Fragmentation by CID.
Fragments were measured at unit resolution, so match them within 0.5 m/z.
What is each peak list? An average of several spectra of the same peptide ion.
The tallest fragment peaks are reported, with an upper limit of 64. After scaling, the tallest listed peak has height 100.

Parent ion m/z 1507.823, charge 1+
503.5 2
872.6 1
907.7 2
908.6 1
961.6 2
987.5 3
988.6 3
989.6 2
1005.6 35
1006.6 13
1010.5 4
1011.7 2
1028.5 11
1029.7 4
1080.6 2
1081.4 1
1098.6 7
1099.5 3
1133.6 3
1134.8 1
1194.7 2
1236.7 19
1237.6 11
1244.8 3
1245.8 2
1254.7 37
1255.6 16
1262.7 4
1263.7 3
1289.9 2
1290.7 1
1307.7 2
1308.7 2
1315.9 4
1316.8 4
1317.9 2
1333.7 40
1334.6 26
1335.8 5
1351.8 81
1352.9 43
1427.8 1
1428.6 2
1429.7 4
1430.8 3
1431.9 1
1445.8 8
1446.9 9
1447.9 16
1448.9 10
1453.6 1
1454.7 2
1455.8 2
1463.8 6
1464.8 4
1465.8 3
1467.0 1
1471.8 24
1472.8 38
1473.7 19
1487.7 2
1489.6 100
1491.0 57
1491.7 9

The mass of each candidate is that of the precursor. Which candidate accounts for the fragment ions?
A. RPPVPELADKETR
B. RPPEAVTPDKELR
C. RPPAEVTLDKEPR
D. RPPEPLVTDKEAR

Answer: D, RPPEPLVTDKEAR.

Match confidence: confident, 99%
Fragment matches: {"1005.6": "b9", "1006.6": "b9+i", "1028.5": "y9", "1029.7": "y9+i", "1236.7": "y11-H2O", "1237.6": "y11-H2O+i", "1254.7": "y11", "1255.6": "y11+i", "1262.7": "b11", "1263.7": "b11+i", "1333.7": "b12", "1334.6": "b12+i", "1351.8": "y12", "1352.9": "y12+i"}